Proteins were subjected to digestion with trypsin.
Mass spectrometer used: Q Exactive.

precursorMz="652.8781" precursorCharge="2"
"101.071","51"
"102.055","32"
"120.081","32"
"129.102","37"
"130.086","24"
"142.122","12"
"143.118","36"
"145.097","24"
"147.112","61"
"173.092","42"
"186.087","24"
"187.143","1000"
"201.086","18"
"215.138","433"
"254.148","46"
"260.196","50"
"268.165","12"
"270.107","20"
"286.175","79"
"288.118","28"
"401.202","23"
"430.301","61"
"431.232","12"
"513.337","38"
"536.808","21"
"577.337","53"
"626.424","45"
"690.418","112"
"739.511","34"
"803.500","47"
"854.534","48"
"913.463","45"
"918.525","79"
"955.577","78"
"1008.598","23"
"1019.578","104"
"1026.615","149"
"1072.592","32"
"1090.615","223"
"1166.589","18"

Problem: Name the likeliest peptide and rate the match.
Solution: TLATDILM(ox)GLLK - 99%

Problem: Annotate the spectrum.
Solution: 147.112 = y1; 260.196 = y2; 430.301 = y4; 577.337 = y5; 690.418 = y6; 803.500 = y7; 918.525 = y8; 1019.578 = y9; 1090.615 = y10; 215.138 = b2; 286.175 = b3; 129.102 = y1-H2O; 130.086 = y1-NH3; 513.337 = y5-CH4SO; 626.424 = y6-CH4SO; 854.534 = y8-CH4SO; 955.577 = y9-CH4SO; 1026.615 = y10-CH4SO; 536.808 = y10-H2O^2+; 268.165 = b3-H2O; 187.143 = a2; 145.097 = int. AT-CO; 173.092 = int. AT; 270.107 = int. ATD-H2O; 288.118 = int. ATD; 401.202 = int. LATD; 431.232 = int. ILM(ox)G

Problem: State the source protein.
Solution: Pre-mRNA-splicing factor ATP-dependent RNA helicase PRP43 (PRP43, P53131), residues 221 to 232.